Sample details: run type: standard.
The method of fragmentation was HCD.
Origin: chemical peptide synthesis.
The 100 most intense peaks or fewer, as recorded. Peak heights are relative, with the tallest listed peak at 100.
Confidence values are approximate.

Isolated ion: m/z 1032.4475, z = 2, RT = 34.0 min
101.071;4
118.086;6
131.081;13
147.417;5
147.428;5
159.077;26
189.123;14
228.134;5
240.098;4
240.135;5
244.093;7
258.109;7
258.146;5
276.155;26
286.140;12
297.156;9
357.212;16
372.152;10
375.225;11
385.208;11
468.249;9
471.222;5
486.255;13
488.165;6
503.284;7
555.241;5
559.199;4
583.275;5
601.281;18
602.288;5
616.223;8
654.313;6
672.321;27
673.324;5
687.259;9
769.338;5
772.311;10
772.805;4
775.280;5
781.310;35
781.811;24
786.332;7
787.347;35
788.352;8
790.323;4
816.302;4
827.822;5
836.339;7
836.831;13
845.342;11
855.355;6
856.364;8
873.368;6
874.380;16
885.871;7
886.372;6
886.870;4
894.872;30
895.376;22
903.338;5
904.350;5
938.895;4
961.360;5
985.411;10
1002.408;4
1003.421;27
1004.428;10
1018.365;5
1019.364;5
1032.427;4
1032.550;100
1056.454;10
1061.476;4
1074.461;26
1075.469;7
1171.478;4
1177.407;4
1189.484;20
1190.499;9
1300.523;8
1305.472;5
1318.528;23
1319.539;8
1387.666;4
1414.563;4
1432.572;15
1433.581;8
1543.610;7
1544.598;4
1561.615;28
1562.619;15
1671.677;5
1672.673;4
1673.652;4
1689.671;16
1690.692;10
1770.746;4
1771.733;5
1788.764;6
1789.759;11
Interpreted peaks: {"118.086": "y1 +V", "189.123": "y2 +A", "276.155": "y3 +S", "375.225": "y4 +V", "503.284": "y5 +Q", "1061.476": "y10", "286.140": "b3 +LGD", "385.208": "b4 +V", "486.255": "b5 +T", "601.281": "b6 +D", "672.321": "b7 +A", "787.347": "b8 +D", "874.380": "b9 +S", "1003.421": "b10 +E", "1074.461": "b11 +A", "1189.484": "b12 +D", "1318.528": "b13 +E", "1432.572": "b14 +N", "1561.615": "b15 +E", "1689.671": "b16 +Q", "357.212": "y4-H2O", "468.249": "b5-H2O", "583.275": "b6-H2O", "654.313": "b7-H2O", "769.338": "b8-H2O", "856.364": "b9-H2O", "985.411": "b10-H2O", "1056.454": "b11-H2O", "1171.478": "b12-H2O", "1300.523": "b13-H2O", "1414.563": "b14-H2O", "1543.610": "b15-H2O", "1671.677": "b16-H2O", "1770.746": "b17-H2O", "258.146": "a3", "131.081": "internal-SA-CO", "159.077": "internal-SA", "228.134": "internal-QV", "240.098": "internal-EQ-H2O", "244.093": "internal-EN", "258.109": "internal-EQ", "372.152": "internal-NEQ", "471.222": "internal-NEQV", "488.165": "internal-DENE", "101.071": "imm. Q", "602.288": "b6 iso1", "673.324": "b7 iso1", "788.352": "b8 iso1", "1004.428": "b10 iso1", "1075.469": "b11 iso1", "1319.539": "b13 iso1", "1433.581": "b14 iso1", "1562.619": "b15 iso1", "1672.673": "b16-H2O iso1"}
Leading candidate: LGDVTDADSEADENEQVSAV, 98%
Formula: C82H130N22O40
Error: -0.5 ppm
Cleavages seen: 17 of 19
Neutral mass: 2062.880 Da